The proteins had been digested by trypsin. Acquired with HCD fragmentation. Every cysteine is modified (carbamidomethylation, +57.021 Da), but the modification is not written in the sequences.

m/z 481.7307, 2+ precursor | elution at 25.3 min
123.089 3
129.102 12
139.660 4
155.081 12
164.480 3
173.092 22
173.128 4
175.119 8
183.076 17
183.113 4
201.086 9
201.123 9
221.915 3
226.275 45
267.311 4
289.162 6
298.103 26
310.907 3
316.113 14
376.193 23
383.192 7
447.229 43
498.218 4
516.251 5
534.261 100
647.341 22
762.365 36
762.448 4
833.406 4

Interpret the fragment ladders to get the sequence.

For the precursor at m/z 481.7307 in charge state 2+, the neutral mass is 961.447 Da.

Start at 19.018 (water plus a proton) and follow the y series from the C-terminus:
y1 175.119: +156.101 = R
y? 289.162: +114.043 = perhaps N, or G + G
y? 376.193: +87.031 = S
y? 447.229: +71.036 = A
y? 534.261: +87.032 = S
y? 647.341: +113.080 = L/I
y? 762.365: +115.024 = D
y? 833.406: +71.041 = A
End of the y ladder to MH+: 129.05 = E

b series from the N-terminal end, starting value H+ (1.007):
b2 201.086: +200.079 = a gap, perhaps A + E
b3 316.113: +115.027 = D

So far the sequence reads EADLSAS<114.043>R, with masses in place of the unread parts. L = Leu or Ile.

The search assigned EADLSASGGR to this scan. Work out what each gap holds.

114.043 Da is GG, whose residues add up to 114.043.
The peptide's calculated mass is 961.446 Da.

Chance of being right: 0.99
Marked peaks:
534.261  y6
447.229  y5
762.365  y8
298.103  b3-H2O
376.193  y4
173.092  a2
647.341  y7
183.076  b2-H2O
316.113  b3
201.086  b2
201.123  int(LS)
175.119  y1
289.162  y3
516.251  y6-H2O
833.406  y9
498.218  b5-H2O
173.128  int(LS-CO)
183.113  int(LS-H2O)